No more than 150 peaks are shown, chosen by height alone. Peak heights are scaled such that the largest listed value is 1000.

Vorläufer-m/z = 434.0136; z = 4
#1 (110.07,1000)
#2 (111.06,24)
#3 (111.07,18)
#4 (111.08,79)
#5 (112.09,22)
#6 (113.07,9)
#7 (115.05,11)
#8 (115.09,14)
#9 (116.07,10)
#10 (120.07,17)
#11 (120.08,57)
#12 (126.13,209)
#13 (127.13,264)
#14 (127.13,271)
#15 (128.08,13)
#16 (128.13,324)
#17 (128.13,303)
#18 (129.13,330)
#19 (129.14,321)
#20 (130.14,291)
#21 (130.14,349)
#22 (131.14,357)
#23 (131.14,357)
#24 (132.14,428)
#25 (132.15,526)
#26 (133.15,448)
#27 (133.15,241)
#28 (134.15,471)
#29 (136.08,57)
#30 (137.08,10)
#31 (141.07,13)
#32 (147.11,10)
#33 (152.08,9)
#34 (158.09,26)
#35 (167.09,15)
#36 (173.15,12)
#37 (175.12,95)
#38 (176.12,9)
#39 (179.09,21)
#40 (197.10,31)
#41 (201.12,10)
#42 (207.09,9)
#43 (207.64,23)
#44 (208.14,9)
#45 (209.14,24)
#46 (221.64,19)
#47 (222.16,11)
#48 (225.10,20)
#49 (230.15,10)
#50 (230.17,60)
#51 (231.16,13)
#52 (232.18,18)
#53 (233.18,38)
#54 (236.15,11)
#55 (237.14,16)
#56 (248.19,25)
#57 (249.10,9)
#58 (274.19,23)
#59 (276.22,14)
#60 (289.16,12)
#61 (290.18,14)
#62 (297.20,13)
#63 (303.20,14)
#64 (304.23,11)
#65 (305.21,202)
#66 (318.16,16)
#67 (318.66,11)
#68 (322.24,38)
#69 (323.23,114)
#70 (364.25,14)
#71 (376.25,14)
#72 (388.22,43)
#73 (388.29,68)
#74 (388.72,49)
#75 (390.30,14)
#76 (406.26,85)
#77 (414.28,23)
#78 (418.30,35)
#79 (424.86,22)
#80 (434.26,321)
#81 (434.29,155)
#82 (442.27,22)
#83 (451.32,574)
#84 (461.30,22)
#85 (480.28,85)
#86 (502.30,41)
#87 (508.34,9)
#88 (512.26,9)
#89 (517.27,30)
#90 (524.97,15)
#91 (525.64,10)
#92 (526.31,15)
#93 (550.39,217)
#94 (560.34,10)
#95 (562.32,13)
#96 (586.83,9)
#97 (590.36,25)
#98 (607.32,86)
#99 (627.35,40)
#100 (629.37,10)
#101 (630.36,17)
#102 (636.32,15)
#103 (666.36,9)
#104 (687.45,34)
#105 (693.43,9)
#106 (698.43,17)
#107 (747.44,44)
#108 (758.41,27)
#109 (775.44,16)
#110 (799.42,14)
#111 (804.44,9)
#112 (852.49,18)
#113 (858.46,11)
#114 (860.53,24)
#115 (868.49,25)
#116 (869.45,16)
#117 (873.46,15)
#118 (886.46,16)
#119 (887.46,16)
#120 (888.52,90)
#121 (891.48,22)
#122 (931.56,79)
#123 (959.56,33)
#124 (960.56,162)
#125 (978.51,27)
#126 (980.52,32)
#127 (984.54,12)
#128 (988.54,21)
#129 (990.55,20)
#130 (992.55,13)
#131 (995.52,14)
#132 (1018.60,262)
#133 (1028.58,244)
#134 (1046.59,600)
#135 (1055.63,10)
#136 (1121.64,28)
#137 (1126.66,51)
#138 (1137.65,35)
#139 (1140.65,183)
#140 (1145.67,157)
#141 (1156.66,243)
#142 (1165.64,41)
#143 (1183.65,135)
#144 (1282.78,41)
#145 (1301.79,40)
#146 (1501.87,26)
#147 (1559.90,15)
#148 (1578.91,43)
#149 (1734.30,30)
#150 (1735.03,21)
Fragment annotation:
m/z 451.32: y1
m/z 550.39: y2
m/z 687.45: y3
m/z 231.16: b1^2+
m/z 775.44: b4
m/z 388.22: b4^2+
m/z 888.52: b5
m/z 959.56: b6
m/z 480.28: b6^2+
m/z 1046.59: b7
m/z 1183.65: b8
m/z 629.37: b3-NH3
m/z 758.41: b4-NH3
m/z 1028.58: b7-H2O
m/z 1165.64: b8-H2O
m/z 747.44: a4
m/z 860.53: a5
m/z 931.56: a6
m/z 1018.60: a7
m/z 197.10: int. SH-CO
m/z 207.09: int. SH-H2O
m/z 209.14: int. HV-CO
m/z 225.10: int. SH
m/z 237.14: int. HV
m/z 110.07: imm H
m/z 112.09: imm R-NH3
m/z 305.21: intact tag
m/z 126.13: reporter ion
m/z 127.13: reporter ion
m/z 127.13: reporter ion
m/z 128.13: reporter ion
m/z 128.13: reporter ion
m/z 129.13: reporter ion
m/z 129.14: reporter ion
m/z 130.14: reporter ion
m/z 130.14: reporter ion
m/z 131.14: reporter ion
m/z 131.14: reporter ion
m/z 132.14: reporter ion
m/z 132.15: reporter ion
m/z 133.15: reporter ion
m/z 133.15: reporter ion
m/z 134.15: reporter ion
m/z 111.08: imm H M+1
Peptide call: [+304.2071]-RANELASHVK[+304.2071] (99%)
PTMs: a TMTpro tag on the N-terminus and a TMTpro tag on K10 | Mass error: +0.7 ppm | Explained intensity: 73% | Protein: Nebulin-related-anchoring protein-like (LOC103055167, A0A9F2RCD1) | Position in protein: 254-263 | Protein's organism: Python bivittatus | Neutral mass: 1732.025 Da | Order not shown by the fragments: A2-E4

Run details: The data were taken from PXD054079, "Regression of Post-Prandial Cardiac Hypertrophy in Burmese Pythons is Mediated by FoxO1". The specimen is from Python bivittatus. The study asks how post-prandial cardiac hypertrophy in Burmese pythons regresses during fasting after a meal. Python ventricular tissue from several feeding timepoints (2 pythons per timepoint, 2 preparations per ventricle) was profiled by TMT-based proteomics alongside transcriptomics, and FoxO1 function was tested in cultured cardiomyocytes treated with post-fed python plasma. Experimental condition: material: heart ventricle tissue; mixed: pooled feeding timepoints (TMT multiplex). Digestion was done with trypsin. MS used: Q Exactive HF-X. The peak lists were processed by MaxQuant, which moves fragments of known charge to their 1+ m/z.